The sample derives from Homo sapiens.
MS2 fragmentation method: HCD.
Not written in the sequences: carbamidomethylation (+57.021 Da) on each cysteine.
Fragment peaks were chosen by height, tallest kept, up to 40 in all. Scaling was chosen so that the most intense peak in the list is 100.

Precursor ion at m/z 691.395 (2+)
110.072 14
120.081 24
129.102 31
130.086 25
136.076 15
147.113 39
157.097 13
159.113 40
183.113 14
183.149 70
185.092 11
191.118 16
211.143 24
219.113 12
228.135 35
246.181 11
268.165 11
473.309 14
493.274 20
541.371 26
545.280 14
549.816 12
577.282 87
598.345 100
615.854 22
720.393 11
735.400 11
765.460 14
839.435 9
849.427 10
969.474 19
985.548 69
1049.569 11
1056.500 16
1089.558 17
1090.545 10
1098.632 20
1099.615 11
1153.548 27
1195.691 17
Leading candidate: SVPIGYSHPALLK
Conf.: near certain, 99%
PTMs: none | Elemental formula: C65H104N16O17 | Explained intensity: 56% | Cleavages seen: 6 of 12 | Protein match: 4-aminobutyrate aminotransferase, mitochondrial (ABAT, P80404) | Protein positions: 102-114 | Organism: Homo sapiens | Observed mass: 1380.775 Da | Residues the ladder does not order: S1-V2, G5-Y6, S7-H8, P9-L12
Assignments: 110.072 = Imm-H; 129.102 = y_1-H2O+; 130.086 = y_1-NH3+; 136.076 = Imm-Y; 147.113 = y_1+; 159.113 = a_2+; 183.149 = int(PI-CO); 211.143 = int(PI); 268.165 = int(PIG); 493.274 = y_9++; 541.371 = y_5+; 549.816 = y_10++; 598.345 = y_11++; 765.460 = y_7+; 985.548 = y_9+; 1098.632 = y_10+; 1195.691 = y_11+